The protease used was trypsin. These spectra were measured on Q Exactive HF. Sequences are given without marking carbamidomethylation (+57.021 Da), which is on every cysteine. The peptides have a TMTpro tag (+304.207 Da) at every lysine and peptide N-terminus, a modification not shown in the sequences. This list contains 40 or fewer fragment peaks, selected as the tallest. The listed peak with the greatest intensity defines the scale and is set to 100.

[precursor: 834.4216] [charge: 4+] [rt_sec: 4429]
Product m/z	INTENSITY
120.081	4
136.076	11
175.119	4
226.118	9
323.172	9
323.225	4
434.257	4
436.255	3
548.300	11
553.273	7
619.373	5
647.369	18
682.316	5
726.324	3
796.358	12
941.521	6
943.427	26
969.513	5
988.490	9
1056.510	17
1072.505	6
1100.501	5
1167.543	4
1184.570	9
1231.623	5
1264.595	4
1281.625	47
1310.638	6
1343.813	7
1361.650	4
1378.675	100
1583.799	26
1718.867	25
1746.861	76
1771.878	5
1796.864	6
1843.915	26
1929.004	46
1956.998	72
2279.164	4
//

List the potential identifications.
#1 ENVPEDSRPPTGYPLPPQIFNESQYR - confident, 99%

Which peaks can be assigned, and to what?
120.081	imm. F
136.076	imm. Y
175.119	y1
226.118	int(PQ)
323.172	int(PPQ)
434.257	b1
436.255	int(LPPQ)
548.300	b2
553.273	y4
619.373	a3
647.369	b3
682.316	y5
796.358	y6
943.427	y7
988.490	b6
1056.510	y8
1167.543	y9-17
1184.570	y9
1231.623	b8
1264.595	y10-17
1281.625	y10
1361.650	y11-17
1378.675	y11
1583.799	b12
1718.867	a13
1746.861	b13
1843.915	b14
1929.004	a15
1956.998	b15
2279.164	b18

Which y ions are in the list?
y1, y4, y5, y6, y7, y8, y9, y10 and y11.

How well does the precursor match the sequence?
The error is -0.5 ppm relative to the theoretical m/z of 834.4220.